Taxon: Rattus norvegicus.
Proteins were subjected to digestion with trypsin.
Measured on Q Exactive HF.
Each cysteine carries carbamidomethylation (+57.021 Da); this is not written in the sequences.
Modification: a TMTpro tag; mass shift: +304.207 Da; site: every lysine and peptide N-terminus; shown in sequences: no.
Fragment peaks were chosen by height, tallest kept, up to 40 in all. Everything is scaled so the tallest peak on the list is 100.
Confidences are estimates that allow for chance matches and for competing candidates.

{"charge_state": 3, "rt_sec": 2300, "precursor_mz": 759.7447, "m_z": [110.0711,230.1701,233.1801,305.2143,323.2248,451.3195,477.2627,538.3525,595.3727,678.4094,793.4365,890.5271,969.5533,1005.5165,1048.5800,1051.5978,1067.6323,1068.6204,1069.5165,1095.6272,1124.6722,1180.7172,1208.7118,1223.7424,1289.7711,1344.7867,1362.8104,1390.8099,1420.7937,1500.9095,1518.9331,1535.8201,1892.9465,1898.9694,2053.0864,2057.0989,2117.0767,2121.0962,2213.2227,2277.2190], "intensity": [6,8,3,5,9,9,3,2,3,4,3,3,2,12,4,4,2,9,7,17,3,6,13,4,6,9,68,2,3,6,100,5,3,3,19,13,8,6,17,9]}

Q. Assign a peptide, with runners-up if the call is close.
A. GDKGEIPDDM(ox)GSK (near certain, 99%)

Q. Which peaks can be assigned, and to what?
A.
whole tag: 305.2143
y1: 451.3195
b2: 477.2627
y2: 538.3525
y3: 595.3727
y4-CH4SO: 678.4094
y5-CH4SO: 793.4365
y7-CH4SO: 1005.5165
a5: 1067.6323
y7: 1069.5165
b5: 1095.6272
a6: 1180.7172
b6: 1208.7118
b8: 1420.7937
b9: 1535.8201
y12-NH3: 1898.9694
p: 2277.2190